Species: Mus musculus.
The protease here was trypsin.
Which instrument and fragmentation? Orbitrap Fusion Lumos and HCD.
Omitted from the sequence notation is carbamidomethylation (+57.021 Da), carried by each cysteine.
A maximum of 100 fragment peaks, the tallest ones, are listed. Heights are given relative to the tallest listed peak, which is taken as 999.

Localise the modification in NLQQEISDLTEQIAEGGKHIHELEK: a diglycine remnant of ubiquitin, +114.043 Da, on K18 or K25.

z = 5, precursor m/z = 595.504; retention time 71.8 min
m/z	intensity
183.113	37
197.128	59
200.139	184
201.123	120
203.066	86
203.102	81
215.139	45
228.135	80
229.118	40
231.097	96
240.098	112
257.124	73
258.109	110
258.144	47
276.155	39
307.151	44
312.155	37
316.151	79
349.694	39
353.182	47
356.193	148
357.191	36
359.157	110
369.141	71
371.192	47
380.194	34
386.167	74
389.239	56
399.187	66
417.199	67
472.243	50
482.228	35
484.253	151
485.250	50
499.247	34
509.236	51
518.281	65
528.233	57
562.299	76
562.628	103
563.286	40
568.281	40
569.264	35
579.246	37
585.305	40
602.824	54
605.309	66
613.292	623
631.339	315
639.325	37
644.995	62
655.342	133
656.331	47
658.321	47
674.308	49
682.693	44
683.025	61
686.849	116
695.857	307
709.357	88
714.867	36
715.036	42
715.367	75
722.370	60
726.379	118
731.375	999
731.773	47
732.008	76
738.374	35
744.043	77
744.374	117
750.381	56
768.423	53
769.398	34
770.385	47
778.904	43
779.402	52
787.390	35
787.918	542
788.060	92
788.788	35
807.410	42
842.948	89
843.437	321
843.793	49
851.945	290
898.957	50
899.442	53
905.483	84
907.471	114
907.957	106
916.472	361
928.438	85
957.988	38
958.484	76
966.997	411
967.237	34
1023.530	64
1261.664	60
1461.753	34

The site is K18: NLQQEISDLTEQIAEGGK[GG]HIHELEK. On the basis of y4 at 518.281, y5 at 655.342 and y7 at 905.483, the site that fits is K18, not K25.

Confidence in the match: 99%
Fragment matches:
ion	m/z
int(IS-H2O)	183.113
int(LT-H2O)	197.128
a2	200.139
int(IS)	201.123
int(SD)	203.066
int(TE-CO)	203.102
int(LT)	215.139
b2	228.135
int(DL)	229.118
int(TE)	231.097
int(QE-H2O)	240.098
int(QQ)	257.124
int(QE)	258.109
y2-H2O	258.144
y2	276.155
int(ISD)	316.151
int(QEI-H2O)	353.182
b3	356.193
int(TEQ)	359.157
int(QEI)	371.192
int(IHE)	380.194
int(QQE)	386.167
y3	389.239
int(SDLT)	417.199
int(LTEQ)	472.243
b4	484.253
int(LQQE)	499.247
int(HELE)	509.236
y4	518.281
y9++	602.824
b5	613.292
y10++	631.339
y16+++	644.995
y5	655.342
y17+++	682.693
y17+++ isotope	683.025
y11-H2O++	686.849
y11++	695.857
b6-NH3	709.357
y12-H2O++	722.370
b6	726.379
y12++	731.375
y6	768.423
y13-H2O++	778.904
y13-NH3++	779.402
y13++	787.918
y14-H2O++	842.948
y14-NH3++	843.437
y14++	851.945
y7	905.483
y15-H2O++	907.471
y15-NH3++	907.957
y15++	916.472
b8	928.438
y16-H2O++	957.988
y16-NH3++	958.484
y16++	966.997
y17++	1023.530
y10	1261.664
y12	1461.753